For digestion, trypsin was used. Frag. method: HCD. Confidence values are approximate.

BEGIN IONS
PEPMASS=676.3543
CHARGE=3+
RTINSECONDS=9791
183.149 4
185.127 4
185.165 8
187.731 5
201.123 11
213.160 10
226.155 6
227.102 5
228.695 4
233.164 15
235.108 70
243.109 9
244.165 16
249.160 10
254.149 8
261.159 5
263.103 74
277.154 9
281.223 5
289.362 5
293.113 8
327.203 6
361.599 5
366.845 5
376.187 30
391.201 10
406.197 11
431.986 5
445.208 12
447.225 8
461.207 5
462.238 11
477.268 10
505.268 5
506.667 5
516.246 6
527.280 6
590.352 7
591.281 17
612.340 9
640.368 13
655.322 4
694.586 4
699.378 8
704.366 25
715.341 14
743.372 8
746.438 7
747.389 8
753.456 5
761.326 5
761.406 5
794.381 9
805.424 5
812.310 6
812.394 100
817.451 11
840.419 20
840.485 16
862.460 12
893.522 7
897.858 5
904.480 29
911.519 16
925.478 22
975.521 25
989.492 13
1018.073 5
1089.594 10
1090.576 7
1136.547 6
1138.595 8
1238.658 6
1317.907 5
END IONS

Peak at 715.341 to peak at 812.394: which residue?
That is a gap of 97.053, so it matches proline (P) (residue mass 97.053).

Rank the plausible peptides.
LYEVLENQIIPTFYER 0.99

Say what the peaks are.
249.16 is a2 | 277.15 is b2 | 406.20 is b3 | 477.27 is a4 | 505.27 is b4 | 715.34 is y5 | 747.39 is b6 | 794.38 is y6-H2O | 812.39 is y6 | 925.48 is y7 | 989.49 is b8

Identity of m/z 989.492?
The peak at m/z 989.492 belongs to b8, i.e. the first 8 residues (LYEVLENQ), charge 1+.

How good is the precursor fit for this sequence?
Since the calculated m/z is 676.3543, the error works out to 0.0 ppm.